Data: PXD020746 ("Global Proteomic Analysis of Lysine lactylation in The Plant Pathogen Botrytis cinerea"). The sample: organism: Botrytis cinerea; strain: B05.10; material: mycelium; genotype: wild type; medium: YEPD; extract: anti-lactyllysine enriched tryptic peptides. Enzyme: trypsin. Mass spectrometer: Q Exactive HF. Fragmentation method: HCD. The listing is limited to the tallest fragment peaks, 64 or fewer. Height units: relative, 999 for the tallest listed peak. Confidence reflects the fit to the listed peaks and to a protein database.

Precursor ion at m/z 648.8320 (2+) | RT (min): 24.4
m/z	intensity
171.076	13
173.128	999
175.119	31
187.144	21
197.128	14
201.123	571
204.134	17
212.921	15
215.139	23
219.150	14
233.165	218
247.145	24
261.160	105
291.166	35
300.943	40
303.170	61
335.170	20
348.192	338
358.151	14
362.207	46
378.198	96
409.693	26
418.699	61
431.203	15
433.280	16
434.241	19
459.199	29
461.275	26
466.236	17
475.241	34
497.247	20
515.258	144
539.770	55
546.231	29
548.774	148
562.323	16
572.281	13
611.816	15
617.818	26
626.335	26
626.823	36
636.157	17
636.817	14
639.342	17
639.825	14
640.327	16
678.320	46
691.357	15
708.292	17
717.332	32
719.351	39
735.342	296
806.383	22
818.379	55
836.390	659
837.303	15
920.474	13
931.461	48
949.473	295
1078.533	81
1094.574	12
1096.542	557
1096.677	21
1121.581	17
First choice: TVFLTGYHSSGK 99%
Molecular formula: C59H89N15O18; Calculated mass: 1295.6510 Da; Precursor mass error: -1.2 ppm; Matched intensity: 90%; Neutral mass: 1295.649 Da; Termini: one end was not made by the enzyme
Explained peaks: {"a2": 173.13, "internal LT-CO": 187.14, "internal LT-H2O": 197.13, "b2": 201.12, "y2": 204.13, "internal LT": 215.14, "internal VF-CO": 219.15, "internal FL-CO": 233.17, "internal VF": 247.15, "internal FL": 261.16, "y3": 291.17, "b3": 348.19, "internal GYH": 358.15, "internal FLT": 362.21, "y4": 378.20, "y8-H2O 2+": 409.69, "y8 2+": 418.70, "a4": 433.28, "internal TGYH": 459.20, "b4": 461.28, "y9-H2O 2+": 466.24, "y9 2+": 475.24, "y5-H2O": 497.25, "y5": 515.26, "y10-H2O 2+": 539.77, "y10 2+": 548.77, "b5": 562.32, "prec-H2O 2+": 639.83, "prec-H2O 2+ 13C": 640.33, "y6": 678.32, "y7-H2O": 717.33, "y7": 735.34, "y8-H2O": 818.38, "y8": 836.39, "y9-H2O": 931.46, "y9": 949.47, "y10-H2O": 1078.53, "y10": 1096.54}